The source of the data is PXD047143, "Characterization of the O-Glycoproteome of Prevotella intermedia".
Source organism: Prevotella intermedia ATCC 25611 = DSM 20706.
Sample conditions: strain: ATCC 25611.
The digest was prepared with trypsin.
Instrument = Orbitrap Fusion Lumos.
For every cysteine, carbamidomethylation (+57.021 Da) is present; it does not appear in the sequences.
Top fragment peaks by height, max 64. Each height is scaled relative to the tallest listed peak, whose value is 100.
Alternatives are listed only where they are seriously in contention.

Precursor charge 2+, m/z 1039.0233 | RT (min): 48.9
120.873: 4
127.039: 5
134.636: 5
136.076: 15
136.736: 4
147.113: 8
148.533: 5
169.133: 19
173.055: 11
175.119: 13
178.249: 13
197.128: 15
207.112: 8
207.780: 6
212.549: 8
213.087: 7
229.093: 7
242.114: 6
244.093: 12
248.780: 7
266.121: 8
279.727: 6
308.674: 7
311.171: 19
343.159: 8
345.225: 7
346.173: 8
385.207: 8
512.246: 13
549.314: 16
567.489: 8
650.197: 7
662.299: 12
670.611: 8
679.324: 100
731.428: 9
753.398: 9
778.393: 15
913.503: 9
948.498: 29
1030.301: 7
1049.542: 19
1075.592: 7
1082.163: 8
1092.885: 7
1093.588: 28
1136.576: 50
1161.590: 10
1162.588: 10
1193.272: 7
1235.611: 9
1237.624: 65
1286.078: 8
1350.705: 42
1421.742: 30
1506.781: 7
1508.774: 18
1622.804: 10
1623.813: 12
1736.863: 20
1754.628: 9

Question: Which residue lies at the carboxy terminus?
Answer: Arginine (R)

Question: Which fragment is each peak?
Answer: 169.133 internal PV-CO | 175.119 y1 | 197.128 internal PV | 229.093 internal NN | 242.114 b3 | 311.171 internal PVN | 512.246 internal PVNNS | 662.299 y5-NH3 | 679.324 y5 | 778.393 y6 | 948.498 y8 | 1049.542 y9 | 1136.576 y10 | 1237.624 y11 | 1350.705 y12 | 1421.742 y13 | 1508.774 y14 | 1622.804 y15 | 1623.813 y15 isotope | 1736.863 y16

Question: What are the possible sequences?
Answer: GSPVNNSALTSTGLVPFMER
Conf.: very strong

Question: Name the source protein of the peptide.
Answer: Vitamin B12-dependent ribonucleotide reductase (CTM59_03380, A0A2M8TMM1), residues 150 to 169; the same sequence is also encoded elsewhere (other genes: 13).